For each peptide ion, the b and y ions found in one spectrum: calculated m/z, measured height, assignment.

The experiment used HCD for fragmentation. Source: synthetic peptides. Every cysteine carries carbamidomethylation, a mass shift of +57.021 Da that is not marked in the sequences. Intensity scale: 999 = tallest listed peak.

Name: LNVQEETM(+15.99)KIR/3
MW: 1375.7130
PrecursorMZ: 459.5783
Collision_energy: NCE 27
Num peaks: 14
175.119 285 y1
228.134 645 b2
288.203 98 y2
327.203 93 b3
416.298 266 y3
461.737 271 y7++
525.766 337 y8++
575.300 911 y9++
584.304 43 b5
632.322 999 y10++
664.381 99 y5
793.424 86 y6
922.466 154 y7
1050.525 72 y8

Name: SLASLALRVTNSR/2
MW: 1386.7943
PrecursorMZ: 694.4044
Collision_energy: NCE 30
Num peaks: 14
175.119 765 y1
201.123 999 b2
262.151 91 y2
272.160 499 b3
359.193 106 b4
458.770 88 y8++
477.242 130 y4
515.312 88 y9++
576.310 389 y5
812.499 129 b8
911.567 147 b9
1012.615 484 b10
1126.658 306 b11
1213.690 111 b12

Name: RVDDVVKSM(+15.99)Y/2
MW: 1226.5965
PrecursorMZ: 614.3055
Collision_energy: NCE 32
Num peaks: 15
182.081 105 y1
256.177 27 b2
329.117 195 y2
371.204 240 b3
416.149 135 y3
450.251 288 b8++
486.231 684 b4
523.769 138 b9++
544.244 187 y4
585.299 476 b5
643.312 39 y5
684.367 999 b6
742.380 46 y6
812.462 976 b7
899.495 94 b8

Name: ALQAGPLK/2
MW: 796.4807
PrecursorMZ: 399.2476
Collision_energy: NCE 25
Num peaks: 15
147.113 99 y1
185.128 391 b2
207.639 11 y4++
260.197 23 y2
307.187 149 y6++
313.187 117 b3
357.250 67 y3
363.729 150 y7++
384.224 29 b4
414.271 257 y4
441.246 4 b5
485.308 573 y5
538.298 4 b6
613.367 999 y6
726.451 48 y7

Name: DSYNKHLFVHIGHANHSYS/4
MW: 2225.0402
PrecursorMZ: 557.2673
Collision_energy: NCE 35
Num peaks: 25
106.050 999 y1
203.066 291 b2
269.113 381 y2
373.167 169 b6++
408.175 50 y7++
429.709 73 b7++
436.686 65 y8++
471.242 62 b12+++
540.267 119 y14+++
552.777 207 b9++
561.757 120 y10++
578.622 174 b15+++
620.980 89 y16+++
621.307 324 b10++
624.308 239 b16+++
653.319 203 b17+++
675.334 121 y17+++
684.826 87 y12++
706.359 133 b12++
741.368 114 y13++
809.897 87 y14++
810.408 131 b14++
858.410 88 b7
867.429 199 b15++
872.365 113 y8

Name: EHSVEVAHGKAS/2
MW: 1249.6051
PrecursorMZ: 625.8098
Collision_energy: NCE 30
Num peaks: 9
267.109 933 b2
362.203 318 y4
499.262 253 y5
561.289 175 y11++
570.299 247 y6
573.289 306 b11++
798.410 304 y8
897.479 266 y9
984.511 999 y10

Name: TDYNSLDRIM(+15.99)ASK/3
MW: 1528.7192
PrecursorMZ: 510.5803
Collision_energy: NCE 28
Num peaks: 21
147.113 33 y1
217.082 266 b2
234.145 28 y2
305.182 24 y3
361.205 12 y6++
380.145 17 b3
418.718 31 y7++
452.217 12 y4
475.260 48 y8++
494.188 5 b4
518.776 179 y9++
565.301 7 y5
575.798 325 y10++
613.280 2 b10++
657.330 999 y11++
714.843 372 y12++
721.403 17 y6
836.429 13 y7
949.514 10 y8
1036.546 14 y9
1150.589 5 y10